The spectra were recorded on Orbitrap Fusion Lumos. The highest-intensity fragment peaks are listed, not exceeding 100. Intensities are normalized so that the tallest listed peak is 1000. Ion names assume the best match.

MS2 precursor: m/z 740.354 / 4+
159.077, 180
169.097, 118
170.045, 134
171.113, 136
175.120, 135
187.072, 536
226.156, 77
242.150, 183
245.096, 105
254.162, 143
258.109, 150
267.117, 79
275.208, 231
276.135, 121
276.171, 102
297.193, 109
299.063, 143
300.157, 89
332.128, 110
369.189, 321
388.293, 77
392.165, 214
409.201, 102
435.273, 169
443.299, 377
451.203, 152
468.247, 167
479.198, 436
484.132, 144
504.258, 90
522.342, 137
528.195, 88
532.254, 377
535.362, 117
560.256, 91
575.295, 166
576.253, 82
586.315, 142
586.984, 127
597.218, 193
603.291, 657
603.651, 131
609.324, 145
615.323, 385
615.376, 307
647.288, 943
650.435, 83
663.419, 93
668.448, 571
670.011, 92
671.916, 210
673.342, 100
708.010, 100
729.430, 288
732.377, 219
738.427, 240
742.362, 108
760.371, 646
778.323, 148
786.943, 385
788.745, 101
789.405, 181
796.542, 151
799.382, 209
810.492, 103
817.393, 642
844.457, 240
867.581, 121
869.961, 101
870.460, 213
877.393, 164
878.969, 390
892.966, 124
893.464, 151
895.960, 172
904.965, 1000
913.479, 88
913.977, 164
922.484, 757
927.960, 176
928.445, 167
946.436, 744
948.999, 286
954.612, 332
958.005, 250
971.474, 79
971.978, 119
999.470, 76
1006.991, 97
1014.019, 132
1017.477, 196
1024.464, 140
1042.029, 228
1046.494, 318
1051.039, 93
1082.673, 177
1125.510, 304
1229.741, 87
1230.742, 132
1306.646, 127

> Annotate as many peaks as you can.
- 647.288: b6
- 922.484: y17-H3PO4^2+
- 946.436: b9
- 760.371: b7
- 817.393: b8
- 668.448: y6
- 187.072: int. GE
- 479.198: b4
- 878.969: y16-H3PO4^2+
- 786.943: y14^2+
- 443.299: y4
- 954.612: y9
- 615.376: y11^2+
- 729.430: y13^2+
- 958.005: y18-H3PO4^2+
- 844.457: y15^2+
- 275.208: y2
- 732.377: a7
- 392.165: int. PM[Oxidation]F
- 671.916: y12^2+
- 799.382: b8-H2O
- 1017.477: b10
- 242.150: int. ALG
- 789.405: a8
- 159.077: int. AS
- 1082.673: y10
- 927.960: y16^2+
- 468.247: int. PALGE
- 451.203: a4
- 796.542: y7
- 258.109: int. GEA
- 522.342: int. PKPAK
- 171.113: int. LG
- 1230.742: y11 13C
- 867.581: y8
- 276.135: int. FQ
- 971.978: y17^2+ 13C
- 169.097: int. PA
- 332.128: b3
- 297.193: int. AKP
- 742.362: b7-H2O
- 245.096: int. PM[Oxidation]
- 673.342: int. PM[Oxidation]FPAL
- 1006.991: y18^2+
- 1051.039: y20-H3PO4^2+
- 560.256: int. PM[Oxidation]FPA
- 300.157: int. LGE
- 1229.741: y11
- 576.253: b5
- 971.474: y17^2+
- 226.156: int. KP
- 999.470: b10-H2O

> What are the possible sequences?
SPM[Oxidation]FPALGEASS[Phospho]DDDLFQSAKPKPAKK 85% / PSM[Oxidation]FPALGEASS[Phospho]DDDLFQSAKPKPAKK 5% / SPM[Oxidation]FPALGEAS[Phospho]SDDDLFQSAKPKPAKK 5%

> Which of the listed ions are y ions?
y2, y4, y6, y7, y8, y9, y10, y11, y12, y13, y14, y15, y16, y17 and y18.